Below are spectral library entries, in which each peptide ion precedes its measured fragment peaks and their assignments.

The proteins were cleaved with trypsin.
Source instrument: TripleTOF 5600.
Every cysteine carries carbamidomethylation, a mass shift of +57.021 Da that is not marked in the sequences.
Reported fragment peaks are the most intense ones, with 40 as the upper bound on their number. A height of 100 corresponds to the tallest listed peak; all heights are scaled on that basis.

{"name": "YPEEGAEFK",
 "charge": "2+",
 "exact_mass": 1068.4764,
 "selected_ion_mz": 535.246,
 "peaks": [[119.05, 8], [120.08, 9], [129.10, 12, "y1-H2O"], [130.09, 12, "y1-NH3"], [136.08, 32, "Y immonium"], [147.11, 14, "y1"], [184.13, 6], [186.09, 6], [199.11, 14, "PE-CO internal"], [227.10, 19, "PE internal"], [238.05, 13], [258.11, 7, "EGA internal"], [261.12, 10, "b2"], [276.17, 8, "y2-H2O"], [294.18, 29, "y2"], [298.10, 9], [341.15, 12], [343.12, 9], [356.14, 14, "PEE internal"], [375.11, 8], [405.22, 9, "y3-H2O"], [421.18, 20], [423.23, 10, "y3"], [437.19, 8], [453.72, 48, "y8++"], [456.20, 8], [463.13, 9], [499.29, 6], [517.24, 10], [551.29, 22, "y5"], [585.27, 5], [595.23, 6], [613.24, 14, "PEEGAE internal"], [662.30, 12, "y6-H2O"], [680.32, 28, "y6"], [776.32, 12, "b7"], [791.36, 12, "y7-H2O"], [809.37, 37, "y7"], [906.42, 40, "y8"], [1069.48, 100, "parent"]]}
ID confidence: confident, 99%

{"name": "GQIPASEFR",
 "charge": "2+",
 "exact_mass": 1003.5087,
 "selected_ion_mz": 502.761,
 "peaks": [[113.07, 2], [114.05, 2], [116.07, 2], [136.07, 4], [152.03, 3], [158.09, 3, "a2"], [169.06, 9, "b2-NH3"], [169.10, 3, "PA internal"], [175.12, 4, "y1"], [186.09, 18, "b2"], [199.14, 7], [219.11, 3], [231.12, 2], [238.13, 2], [256.12, 2], [270.11, 2], [281.20, 4], [299.17, 6, "b3"], [304.19, 2], [305.16, 6, "y2-NH3"], [312.04, 2], [322.19, 8, "y2"], [353.68, 8, "y6++"], [354.19, 2], [367.16, 2], [371.21, 2], [385.17, 2, "PASE internal"], [405.18, 1], [410.22, 1, "y7++"], [532.25, 2], [538.26, 7, "y4"], [583.29, 2], [609.30, 9, "y5"], [688.35, 2, "y6-H2O"], [689.30, 1], [689.34, 3, "y6-NH3"], [697.32, 2], [706.35, 100, "y6"], [707.34, 2], [819.45, 8, "y7"]]}
ID confidence: confident, 99%

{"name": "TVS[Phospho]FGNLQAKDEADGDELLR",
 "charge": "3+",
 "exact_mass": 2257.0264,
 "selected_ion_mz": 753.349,
 "peaks": [[120.08, 22], [128.11, 27], [129.10, 27], [136.06, 18], [173.13, 49, "a2"], [175.12, 18, "y1"], [201.12, 18, "b2"], [363.10, 22], [388.16, 22], [421.15, 18], [467.15, 18], [485.15, 22], [512.33, 18], [525.19, 44], [527.24, 18], [530.32, 27, "y4"], [543.21, 31], [583.24, 18], [601.24, 53], [619.25, 22], [659.28, 22], [677.29, 35, "b12-NH3++"], [702.37, 47, "y6"], [720.69, 40, "parent-H3PO4+++"], [721.02, 22], [735.34, 100], [787.40, 18], [817.42, 40, "y7"], [888.44, 27, "y8"], [914.91, 36], [915.43, 27], [946.46, 18], [981.44, 22], [1017.50, 35, "y9"], [1029.45, 49, "y18++"], [1132.51, 60, "y10"], [1260.64, 18], [1331.64, 22, "y12"], [1743.85, 53, "y16"], [1959.94, 71, "y18-H3PO4"]]}
ID confidence: confident, 98%

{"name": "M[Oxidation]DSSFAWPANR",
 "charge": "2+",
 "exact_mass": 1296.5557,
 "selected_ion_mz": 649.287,
 "peaks": [[120.08, 7, "F immonium"], [136.06, 5], [167.09, 5], [175.12, 6, "y1"], [197.12, 5], [199.07, 6], [211.11, 11], [213.12, 5], [235.13, 5], [251.07, 7], [263.07, 21, "b2"], [279.11, 5], [337.13, 5], [355.18, 5], [360.20, 7, "y3"], [365.20, 5], [383.20, 10], [401.21, 5], [423.19, 8], [428.03, 5], [440.23, 12, "y4-NH3"], [457.25, 100, "y4"], [462.28, 7], [533.21, 7], [591.78, 7], [600.32, 7], [631.23, 8], [631.28, 9], [643.33, 27, "y5"], [655.23, 11, "b6"], [700.38, 6], [714.37, 24, "y6"], [773.39, 5], [813.33, 5, "a7"], [841.30, 13, "b7"], [861.43, 16, "y7"], [948.48, 26, "y8"], [1035.50, 9, "y9"], [1085.44, 7], [1160.49, 4]]}
ID confidence: confident, 99%

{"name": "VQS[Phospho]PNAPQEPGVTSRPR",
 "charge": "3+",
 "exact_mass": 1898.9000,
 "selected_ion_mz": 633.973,
 "peaks": [[136.07, 9], [139.09, 8], [211.11, 12, "b2-NH3"], [212.10, 7, "PN internal"], [228.13, 23, "b2"], [250.12, 14], [272.17, 10, "y2"], [280.13, 12], [281.12, 30], [297.15, 14, "b3-H3PO4"], [347.12, 7], [355.16, 15, "PQE internal"], [392.16, 11], [395.13, 10, "b3"], [579.29, 8, "b6-H3PO4"], [590.31, 7], [599.33, 12, "y5-NH3"], [616.24, 12], [616.35, 8, "y5"], [677.27, 9, "b6"], [710.35, 7], [713.40, 9], [755.42, 7, "y7-NH3"], [772.46, 7], [837.40, 7], [852.46, 17, "y8-NH3"], [869.50, 23, "y8"], [869.51, 32], [870.48, 11], [1067.53, 9], [1223.65, 33, "y11"], [1223.66, 8], [1294.69, 18, "y12"], [1408.72, 10, "y13"], [1505.78, 67, "y14"], [1574.80, 47, "y15-H3PO4"], [1672.78, 12, "y15"], [1801.93, 21], [1899.39, 7], [1899.91, 100, "parent"]]}
ID confidence: confident, 99%